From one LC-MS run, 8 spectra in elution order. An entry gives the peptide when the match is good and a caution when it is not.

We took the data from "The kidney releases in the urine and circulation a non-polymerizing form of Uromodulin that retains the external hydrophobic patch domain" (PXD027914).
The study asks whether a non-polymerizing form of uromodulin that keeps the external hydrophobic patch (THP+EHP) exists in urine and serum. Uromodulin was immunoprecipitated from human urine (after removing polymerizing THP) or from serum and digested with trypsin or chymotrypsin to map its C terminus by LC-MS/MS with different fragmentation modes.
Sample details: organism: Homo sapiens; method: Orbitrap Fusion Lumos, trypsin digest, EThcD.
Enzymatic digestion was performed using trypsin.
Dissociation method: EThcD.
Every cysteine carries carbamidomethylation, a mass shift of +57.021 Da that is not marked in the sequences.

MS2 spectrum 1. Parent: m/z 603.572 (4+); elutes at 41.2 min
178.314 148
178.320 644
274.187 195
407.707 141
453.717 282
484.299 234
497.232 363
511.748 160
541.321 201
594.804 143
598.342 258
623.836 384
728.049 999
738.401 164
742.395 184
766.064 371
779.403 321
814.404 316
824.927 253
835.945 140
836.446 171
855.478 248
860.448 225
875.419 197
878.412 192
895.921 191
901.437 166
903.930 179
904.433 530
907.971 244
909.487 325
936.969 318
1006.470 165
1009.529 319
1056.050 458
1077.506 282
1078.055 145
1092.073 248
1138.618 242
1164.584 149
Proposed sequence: VNRPGGGSLQAQHLSEANIAHVR (very high, 99%)
Calculated mass: 2410.2578 Da | Measured neutral mass: 2410.259 Da
Identified fragments: 274.187 y2 | 909.487 y8 | 623.836 y11^2 | 779.403 z14^2 | 835.945 z15^2 | 907.971 z17^2 | 728.049 z21^3 | 766.064 z22^3 | 484.299 c4 | 541.321 c5 | 598.342 c6 | 742.395 c8 | 855.478 c9 | 824.927 c16^2 | 860.448 c17^2 | 1009.529 c20^2 | 1078.055 c21^2 | 836.446 z15^2 isotope

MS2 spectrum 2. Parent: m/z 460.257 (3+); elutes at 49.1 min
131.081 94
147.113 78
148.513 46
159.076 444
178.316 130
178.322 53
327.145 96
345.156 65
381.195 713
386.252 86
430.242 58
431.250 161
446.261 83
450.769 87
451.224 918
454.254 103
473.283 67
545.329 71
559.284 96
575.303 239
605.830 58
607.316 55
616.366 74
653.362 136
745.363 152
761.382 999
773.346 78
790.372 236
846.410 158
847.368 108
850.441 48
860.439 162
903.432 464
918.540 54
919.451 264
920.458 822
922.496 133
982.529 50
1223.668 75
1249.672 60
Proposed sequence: GKVVEYSAADLVK (high, 90%)
Calculated mass: 1377.7504 Da | Measured neutral mass: 1377.749 Da
Identified fragments: 147.113 y1 | 545.329 y5 | 616.366 y6 | 850.441 z8 | 653.362 z12^2 | 922.496 c9 | 1249.672 c12 | 454.254 precursor-H2O^3

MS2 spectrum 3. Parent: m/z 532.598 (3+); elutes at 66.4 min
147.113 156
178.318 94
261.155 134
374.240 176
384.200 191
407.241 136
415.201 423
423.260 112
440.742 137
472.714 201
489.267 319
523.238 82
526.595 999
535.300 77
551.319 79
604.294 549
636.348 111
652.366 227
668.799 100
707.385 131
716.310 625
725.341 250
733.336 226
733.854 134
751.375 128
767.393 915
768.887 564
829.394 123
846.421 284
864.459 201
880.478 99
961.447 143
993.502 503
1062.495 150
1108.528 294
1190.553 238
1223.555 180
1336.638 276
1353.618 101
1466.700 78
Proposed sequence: KDLDDEIDTQYLK (very high, 99%)
Calculated mass: 1594.7726 Da | Measured neutral mass: 1594.772 Da
Identified fragments: 147.113 y1 | 423.260 y3 | 551.319 y4 | 652.366 y5 | 767.393 y6 | 384.200 y6^2 | 880.478 y7 | 440.742 y7^2 | 407.241 z3 | 535.300 z4 | 636.348 z5 | 751.375 z6 | 864.459 z7 | 993.502 z8 | 1108.528 z9 | 1223.555 z10 | 1336.638 z11 | 716.310 b6 | 829.394 b7 | 415.201 b7^2 | 472.714 b8^2 | 523.238 b9^2 | 668.799 b11^2 | 725.341 b12^2 | 261.155 c2 | 374.240 c3 | 489.267 c4 | 604.294 c5 | 733.336 c6 | 846.421 c7 | 961.447 c8 | 1062.495 c9 | 1190.553 c10 | 1353.618 c11 | 1466.700 c12 | 733.854 c12^2 | 526.595 precursor-H2O^3

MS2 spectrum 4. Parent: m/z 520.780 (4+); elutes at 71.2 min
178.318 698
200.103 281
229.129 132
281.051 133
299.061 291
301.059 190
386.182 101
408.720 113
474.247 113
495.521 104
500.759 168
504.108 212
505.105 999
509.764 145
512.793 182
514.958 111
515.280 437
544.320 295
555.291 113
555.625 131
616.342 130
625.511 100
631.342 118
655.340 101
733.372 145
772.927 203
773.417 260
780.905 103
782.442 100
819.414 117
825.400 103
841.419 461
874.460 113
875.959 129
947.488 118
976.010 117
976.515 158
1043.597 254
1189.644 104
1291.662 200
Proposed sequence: IGFVPTMGNLHSGHATLVTK (high, 90%)
Calculated mass: 2079.0935 Da | Measured neutral mass: 2079.091 Da
Identified fragments: 733.372 y14^2 | 555.291 y16^3 | 631.342 z12^2 | 947.488 z18^2 | 819.414 c16^2 | 875.959 c17^2 | 976.010 c19^2 | 555.625 y16^3 isotope | 976.515 c19^2 isotope

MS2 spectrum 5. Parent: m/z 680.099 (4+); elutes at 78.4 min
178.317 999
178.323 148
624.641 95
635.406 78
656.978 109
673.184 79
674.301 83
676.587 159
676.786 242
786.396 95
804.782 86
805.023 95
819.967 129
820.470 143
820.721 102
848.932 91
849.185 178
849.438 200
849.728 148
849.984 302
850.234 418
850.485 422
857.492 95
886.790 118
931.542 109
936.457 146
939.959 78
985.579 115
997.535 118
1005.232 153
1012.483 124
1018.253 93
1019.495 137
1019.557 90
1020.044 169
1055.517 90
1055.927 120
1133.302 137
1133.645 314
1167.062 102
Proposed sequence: RRGEDIIDLSMGNPDGATPPHIVEK (low, 60%)
Measured neutral mass: 2716.367 Da
Identified fragments: 857.492 c7 | 786.396 c14^2 | 1055.517 c20^2

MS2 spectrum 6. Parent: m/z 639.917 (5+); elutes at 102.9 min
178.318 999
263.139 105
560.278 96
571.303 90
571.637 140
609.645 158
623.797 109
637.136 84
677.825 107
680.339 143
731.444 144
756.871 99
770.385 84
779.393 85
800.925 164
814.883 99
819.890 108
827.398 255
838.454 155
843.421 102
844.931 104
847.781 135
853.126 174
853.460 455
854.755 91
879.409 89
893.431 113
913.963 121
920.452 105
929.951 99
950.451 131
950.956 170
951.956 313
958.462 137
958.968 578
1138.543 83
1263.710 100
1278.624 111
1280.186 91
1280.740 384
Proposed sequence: HFHVYLQPDRDSDEGAIGVHGITDEFLK (low, 60%)
Measured neutral mass: 3194.549 Da
Identified fragments: 951.956 y18^2 | 756.871 c12^2 | 854.755 c23^3 | 571.303 y10-NH3^2 | 779.393 b6-H2O | 560.278 b9-H2O^2

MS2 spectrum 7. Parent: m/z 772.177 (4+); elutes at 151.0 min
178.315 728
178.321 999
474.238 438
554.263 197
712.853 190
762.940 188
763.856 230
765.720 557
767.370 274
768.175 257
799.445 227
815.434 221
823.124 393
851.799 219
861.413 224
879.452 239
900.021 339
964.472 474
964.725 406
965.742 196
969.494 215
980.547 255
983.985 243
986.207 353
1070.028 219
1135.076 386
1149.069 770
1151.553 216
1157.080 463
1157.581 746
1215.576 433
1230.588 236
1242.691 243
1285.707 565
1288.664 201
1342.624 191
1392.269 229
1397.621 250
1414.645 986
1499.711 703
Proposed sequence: MRVPLGVIGIIYESRPNVTIDAASLCLK (low, 60%)
Measured neutral mass: 3084.679 Da
Identified fragments: 1288.664 z12 | 879.452 z16^2 | 851.799 b24^3 | 900.021 c16^2 | 1285.707 c24^2 | 986.207 c27^3

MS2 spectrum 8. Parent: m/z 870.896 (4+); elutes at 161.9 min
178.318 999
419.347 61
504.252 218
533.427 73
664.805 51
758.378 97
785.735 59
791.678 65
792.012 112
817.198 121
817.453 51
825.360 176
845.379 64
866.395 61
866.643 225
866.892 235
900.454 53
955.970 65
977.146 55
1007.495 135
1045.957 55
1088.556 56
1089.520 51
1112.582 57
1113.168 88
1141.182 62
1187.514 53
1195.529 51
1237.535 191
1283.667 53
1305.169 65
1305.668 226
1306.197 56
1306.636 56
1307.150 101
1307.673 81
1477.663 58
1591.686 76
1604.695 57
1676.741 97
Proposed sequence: AGEHDLLFMGWAGDNGDPDNFLTPQFSCAAVK (low, 45%); AGEHDILFMGWAGDNGDPDNFLTPQFSCAAVK (very low, 15%)
The I/L forms fit the peaks equally well.
Measured neutral mass: 3479.555 Da
Identified fragments (best match): 1007.495 y9 | 504.252 y9^2 | 1676.741 y30^2 | 664.805 b12^2 | 1237.535 b23^2 | 900.454 c8 | 1195.529 c22^2 | 1477.663 y27-NH3^2 | 866.395 precursor-H2O^4 | 866.643 precursor-NH3^4 | 866.892 precursor-NH3^4 isotope